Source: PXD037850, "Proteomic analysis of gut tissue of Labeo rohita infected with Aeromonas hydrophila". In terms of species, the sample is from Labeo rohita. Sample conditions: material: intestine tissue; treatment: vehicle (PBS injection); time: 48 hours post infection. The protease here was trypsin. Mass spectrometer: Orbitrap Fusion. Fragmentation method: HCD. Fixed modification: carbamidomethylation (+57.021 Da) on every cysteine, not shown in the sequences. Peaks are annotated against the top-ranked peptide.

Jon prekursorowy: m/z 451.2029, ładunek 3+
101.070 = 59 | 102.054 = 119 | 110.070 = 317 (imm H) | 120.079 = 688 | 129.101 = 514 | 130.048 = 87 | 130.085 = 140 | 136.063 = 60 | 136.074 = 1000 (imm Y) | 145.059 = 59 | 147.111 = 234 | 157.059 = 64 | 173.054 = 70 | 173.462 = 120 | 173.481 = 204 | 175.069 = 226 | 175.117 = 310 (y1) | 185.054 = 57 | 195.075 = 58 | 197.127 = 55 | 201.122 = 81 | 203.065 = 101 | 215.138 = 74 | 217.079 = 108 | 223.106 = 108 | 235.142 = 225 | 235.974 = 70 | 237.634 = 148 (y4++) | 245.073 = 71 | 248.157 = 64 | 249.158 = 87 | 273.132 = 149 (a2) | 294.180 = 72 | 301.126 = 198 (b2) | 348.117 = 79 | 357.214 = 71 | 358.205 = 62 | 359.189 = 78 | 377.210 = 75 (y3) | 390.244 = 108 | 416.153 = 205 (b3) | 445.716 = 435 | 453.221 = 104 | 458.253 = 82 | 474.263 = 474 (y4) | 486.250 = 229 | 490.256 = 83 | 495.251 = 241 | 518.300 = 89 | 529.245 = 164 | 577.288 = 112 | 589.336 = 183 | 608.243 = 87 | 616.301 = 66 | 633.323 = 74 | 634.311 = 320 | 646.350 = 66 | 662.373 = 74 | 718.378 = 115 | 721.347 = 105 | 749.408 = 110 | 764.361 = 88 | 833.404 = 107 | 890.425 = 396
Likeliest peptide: YHDIM[Oxidation]SDPTTR
Confidence: very high, 99%
Other possibilities: none close
Modifications: oxidation on M5; Formula: C56H86N16O21S; Monoisotopic mass: 1350.5874 Da; Error: -0.4 ppm; Intensity explained: 27%; Backbone bonds with an ion: 5 of 10; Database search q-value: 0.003; From protein: Alcohol dehydrogenase 1-like protein (ROHU_028014, A0A498M4S7); Order taken from the database: Y1-H2, I4-D7
Probably mixed in: KLDEFSGSNQTK [z=3] - y1 147.11, y2 248.16, b4 486.25, y4 490.26, y5 577.29, y6 634.31